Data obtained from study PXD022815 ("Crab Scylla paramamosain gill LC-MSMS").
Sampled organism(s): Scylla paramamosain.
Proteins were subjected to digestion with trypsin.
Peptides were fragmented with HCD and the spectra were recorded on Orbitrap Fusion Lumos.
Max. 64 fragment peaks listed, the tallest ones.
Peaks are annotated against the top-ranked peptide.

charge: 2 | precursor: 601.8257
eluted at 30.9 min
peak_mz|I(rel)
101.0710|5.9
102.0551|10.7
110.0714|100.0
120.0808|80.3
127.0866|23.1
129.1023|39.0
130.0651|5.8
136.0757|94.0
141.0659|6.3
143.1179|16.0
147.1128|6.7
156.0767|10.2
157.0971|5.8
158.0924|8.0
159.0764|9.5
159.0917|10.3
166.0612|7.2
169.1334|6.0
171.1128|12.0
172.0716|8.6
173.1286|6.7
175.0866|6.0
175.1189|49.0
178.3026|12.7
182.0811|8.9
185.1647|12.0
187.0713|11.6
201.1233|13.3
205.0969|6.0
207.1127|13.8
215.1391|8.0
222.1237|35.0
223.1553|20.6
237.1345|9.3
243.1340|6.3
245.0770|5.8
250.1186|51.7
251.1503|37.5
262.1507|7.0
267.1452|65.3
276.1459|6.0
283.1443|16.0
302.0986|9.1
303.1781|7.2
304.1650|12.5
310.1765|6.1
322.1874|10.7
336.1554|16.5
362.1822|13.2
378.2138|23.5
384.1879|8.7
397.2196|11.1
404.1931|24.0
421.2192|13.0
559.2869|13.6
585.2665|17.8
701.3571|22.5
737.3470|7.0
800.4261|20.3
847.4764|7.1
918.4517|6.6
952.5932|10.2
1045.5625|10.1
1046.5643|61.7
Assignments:
  175.1189 y1 +R
  701.3571 y7
  800.4261 y8 +V
  1046.5643 y10 +FV
  157.0971 b2 +GV
  304.1650 b3 +F
  158.0924 y1-NH3
  384.1879 y3-NH3
  129.1023 a2
  102.0551 imm. E
  120.0808 imm. F
Candidate: GVFVVGGSVPER - less likely or GTTGERVVVER - less likely
Different peptides fit this precursor.
Neutral mass: 1201.637 Da